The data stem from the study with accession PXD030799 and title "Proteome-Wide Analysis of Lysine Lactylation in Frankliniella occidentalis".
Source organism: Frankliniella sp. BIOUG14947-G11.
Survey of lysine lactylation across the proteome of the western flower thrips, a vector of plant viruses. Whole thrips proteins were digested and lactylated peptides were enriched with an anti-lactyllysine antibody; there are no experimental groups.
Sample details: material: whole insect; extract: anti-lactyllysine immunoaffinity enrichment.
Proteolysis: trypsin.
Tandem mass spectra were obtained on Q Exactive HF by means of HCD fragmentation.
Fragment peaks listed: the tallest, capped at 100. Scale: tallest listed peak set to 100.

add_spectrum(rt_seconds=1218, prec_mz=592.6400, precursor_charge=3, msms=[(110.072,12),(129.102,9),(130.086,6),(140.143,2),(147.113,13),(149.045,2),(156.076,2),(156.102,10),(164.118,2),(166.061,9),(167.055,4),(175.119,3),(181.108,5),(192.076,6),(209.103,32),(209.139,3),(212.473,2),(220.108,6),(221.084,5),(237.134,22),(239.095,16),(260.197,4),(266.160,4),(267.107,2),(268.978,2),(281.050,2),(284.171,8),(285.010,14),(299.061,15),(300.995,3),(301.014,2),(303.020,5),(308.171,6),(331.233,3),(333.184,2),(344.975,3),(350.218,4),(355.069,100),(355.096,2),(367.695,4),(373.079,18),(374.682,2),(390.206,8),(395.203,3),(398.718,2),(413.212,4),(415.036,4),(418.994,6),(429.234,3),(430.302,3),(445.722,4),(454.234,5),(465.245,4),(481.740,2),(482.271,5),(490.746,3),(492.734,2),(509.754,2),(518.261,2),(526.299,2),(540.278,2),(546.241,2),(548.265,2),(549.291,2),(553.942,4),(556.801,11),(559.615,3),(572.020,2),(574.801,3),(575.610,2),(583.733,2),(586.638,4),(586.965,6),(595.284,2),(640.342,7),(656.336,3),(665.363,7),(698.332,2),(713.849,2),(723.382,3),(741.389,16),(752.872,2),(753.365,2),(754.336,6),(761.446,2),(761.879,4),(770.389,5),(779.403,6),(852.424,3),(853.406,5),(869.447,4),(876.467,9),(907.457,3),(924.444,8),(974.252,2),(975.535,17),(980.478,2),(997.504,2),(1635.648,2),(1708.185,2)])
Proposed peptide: VHLDK[+72.0211]NQQTNIEHK
Confidence: 0.90
Mods: lactylation on K5; Elemental formula: C75H122N24O26; Mass error: +1.1 ppm; Share of listed intensity explained: 33%; Backbone bonds with an ion: 13 of 13; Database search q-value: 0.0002; Observed mass: 1774.898 Da; Order not fixed by the main ion series: none
Ion assignments: 237.134 b2; 741.389 y6; 147.113 y1; 110.072 immonium H; 129.102 y1-18; 390.206 b6^2; 284.171 y2; 665.363 b5; 640.342 y5; 130.086 y1-17; 586.965 p-17^3; 779.403 b6; 454.234 b7^2; 770.389 y12^2; 350.218 b3; 445.722 b7-17^2; 586.638 p-18^3; 413.212 y3; 761.879 y12-17^2; 465.245 b4; 266.160 y2-18; 869.447 y7; 429.234 int. LDK[+72.0211]; 395.203 y3-18; 209.139 a2; 852.424 y7-17; 723.382 y6-18; 907.457 b7; 559.615 y13^3; 490.746 y8-17^2; 656.336 y10^2; 509.754 b8-17^2; 980.478 y8-17; 526.299 y4; 997.504 y8; 333.184 b5^2; 518.261 b8^2; 713.849 y11^2